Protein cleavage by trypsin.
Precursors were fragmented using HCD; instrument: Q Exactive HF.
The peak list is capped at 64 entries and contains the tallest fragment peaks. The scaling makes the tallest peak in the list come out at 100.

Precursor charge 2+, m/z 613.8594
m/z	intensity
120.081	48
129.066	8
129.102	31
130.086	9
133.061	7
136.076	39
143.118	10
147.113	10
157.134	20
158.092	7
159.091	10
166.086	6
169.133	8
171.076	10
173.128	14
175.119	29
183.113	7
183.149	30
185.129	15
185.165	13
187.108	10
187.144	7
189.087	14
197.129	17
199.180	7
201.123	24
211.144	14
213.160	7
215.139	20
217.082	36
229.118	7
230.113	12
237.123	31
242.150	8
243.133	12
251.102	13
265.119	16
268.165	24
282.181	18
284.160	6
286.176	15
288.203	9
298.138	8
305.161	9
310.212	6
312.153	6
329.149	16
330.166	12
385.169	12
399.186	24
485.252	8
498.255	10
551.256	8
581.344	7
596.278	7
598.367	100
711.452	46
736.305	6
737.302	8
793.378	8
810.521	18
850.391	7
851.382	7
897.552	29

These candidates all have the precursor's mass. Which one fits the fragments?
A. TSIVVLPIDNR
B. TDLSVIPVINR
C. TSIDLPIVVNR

B
The matched b and y ions number 2 for A, 7 for B and 3 for C.

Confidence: 0.99
Ions assigned: y1 175.119, y5 598.367, y6 711.452, y7 810.521, y8 897.552, b2 217.082, b3 330.166, y1-NH3 158.092, y5-NH3 581.344, b3-H2O 312.153, b4-H2O 399.186, b5-H2O 498.255, a2 189.087, int VIP 310.212